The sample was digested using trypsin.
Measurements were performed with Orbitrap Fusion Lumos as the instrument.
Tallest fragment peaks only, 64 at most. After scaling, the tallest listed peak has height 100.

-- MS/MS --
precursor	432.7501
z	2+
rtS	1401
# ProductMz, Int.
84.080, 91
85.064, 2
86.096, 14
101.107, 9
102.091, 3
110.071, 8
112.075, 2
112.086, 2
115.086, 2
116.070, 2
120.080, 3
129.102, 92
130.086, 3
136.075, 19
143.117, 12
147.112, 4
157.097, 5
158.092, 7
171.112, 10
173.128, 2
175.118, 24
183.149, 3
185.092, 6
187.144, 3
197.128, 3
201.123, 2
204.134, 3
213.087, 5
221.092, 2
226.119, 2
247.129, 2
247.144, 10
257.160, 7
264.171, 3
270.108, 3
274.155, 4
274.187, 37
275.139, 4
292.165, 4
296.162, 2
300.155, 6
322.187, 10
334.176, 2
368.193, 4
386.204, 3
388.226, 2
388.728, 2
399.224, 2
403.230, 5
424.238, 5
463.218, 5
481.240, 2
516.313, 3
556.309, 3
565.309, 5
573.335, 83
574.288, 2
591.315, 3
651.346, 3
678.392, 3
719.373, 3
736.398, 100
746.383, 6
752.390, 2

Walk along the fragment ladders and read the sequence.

With m/z 432.7501 and charge 2+, the precursor has a neutral mass of 863.486 Da.

Here is the y series, read from the C-terminus and starting from water plus a proton (19.018):
y1 175.118: +156.100 = R
y2 274.187: +99.069 = V
y3 403.230: +129.043 = E
y4 516.313: +113.083 = L/I
y5 573.335: +57.022 = G
y6 736.398: +163.063 = Y
MH+ minus the last y ion: 128.09 = K

From the N-terminus, the b series, with one proton (1.007) as its origin:
b2 292.165: +291.158 = a gap that fits K + Y (order open)
b? 591.315: +299.150 = a gap that fits L/I + W (order open)
How far from the last b ion to MH+ minus water? 255.17 = a gap that fits R + V (order open)

The matching peptide is KYGIEVR; 863.487 Da is its calculated mass. Note that the steps do not separate L from I.

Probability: 0.99
Ions assigned: {"736.398": "y6+", "84.080": "immonium K-NH3", "573.335": "y5+", "274.187": "y2+", "175.118": "y1+", "136.075": "immonium Y", "86.096": "immonium L/I", "143.117": "internal GI-CO", "171.112": "internal GI", "101.107": "a1+", "158.092": "y1-NH3+", "257.160": "y2-NH3+", "300.155": "internal GIE", "403.230": "y3+", "424.238": "precursor-NH3++", "463.218": "internal YGIE", "274.155": "b2-H2O+", "292.165": "b2+", "275.139": "b2-NH3+", "516.313": "y4+", "556.309": "y5-NH3+", "719.373": "y6-NH3+", "591.315": "b5+", "264.171": "a2+", "386.204": "y3-NH3+", "112.086": "immonium R-NH3", "296.162": "b5++", "574.288": "b5-NH3+", "221.092": "internal YG", "334.176": "internal YGI", "399.224": "internal GIEV"}